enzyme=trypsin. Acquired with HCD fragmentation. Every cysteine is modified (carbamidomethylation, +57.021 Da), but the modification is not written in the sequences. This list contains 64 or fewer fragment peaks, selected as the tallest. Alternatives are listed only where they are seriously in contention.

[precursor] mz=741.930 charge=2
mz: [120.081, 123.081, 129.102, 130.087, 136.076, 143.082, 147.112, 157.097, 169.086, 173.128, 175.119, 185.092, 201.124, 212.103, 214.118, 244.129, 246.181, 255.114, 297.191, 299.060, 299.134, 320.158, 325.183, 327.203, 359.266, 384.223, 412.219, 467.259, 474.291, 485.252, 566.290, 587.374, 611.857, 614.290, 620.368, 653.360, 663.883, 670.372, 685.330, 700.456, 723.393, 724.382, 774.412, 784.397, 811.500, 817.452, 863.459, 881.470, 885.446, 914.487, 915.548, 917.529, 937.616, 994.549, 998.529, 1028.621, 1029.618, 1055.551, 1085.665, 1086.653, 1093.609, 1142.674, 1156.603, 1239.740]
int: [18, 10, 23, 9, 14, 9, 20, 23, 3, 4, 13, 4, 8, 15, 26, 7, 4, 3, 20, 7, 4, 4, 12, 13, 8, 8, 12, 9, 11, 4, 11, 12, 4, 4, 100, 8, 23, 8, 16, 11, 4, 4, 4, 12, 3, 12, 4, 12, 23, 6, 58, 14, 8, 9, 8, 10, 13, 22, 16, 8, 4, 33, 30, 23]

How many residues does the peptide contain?
Peptide length = 14 residues.

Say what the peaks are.
147.112 y1 +K, 246.181 y2 +V, 359.266 y3 +L, 474.291 y4 +D, 587.374 y5 +L, 700.456 y6 +I, 915.548 y8 +SQ, 1142.674 y11 +GGI, 620.368 y12^2 +P, 663.883 y13^2 +S, 157.097 b1 +[+43.0058]-I, 244.129 b2 +S, 130.087 y1-NH3, 611.857 y12-NH3^2, 129.102 a1, 173.128 int IS-CO, 185.092 int SP, 201.124 int IS, 212.103 int PGG, 299.134 int SPGG, 325.183 int PGGI, 412.219 int PGGIS

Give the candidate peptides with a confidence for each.
[+43.0058]-ISPGGISQILDLVK
Reliability: 99%

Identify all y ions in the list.
y1, y2, y3, y4, y5, y6, y8, y11, y12 and y13.

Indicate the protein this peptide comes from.
DNA primase large subunit (PRIM2, P49643), residues 403 to 416.

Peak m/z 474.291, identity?
Peak at m/z 474.291, assigned y4: the last 4 residues (DLVK), charge 1+.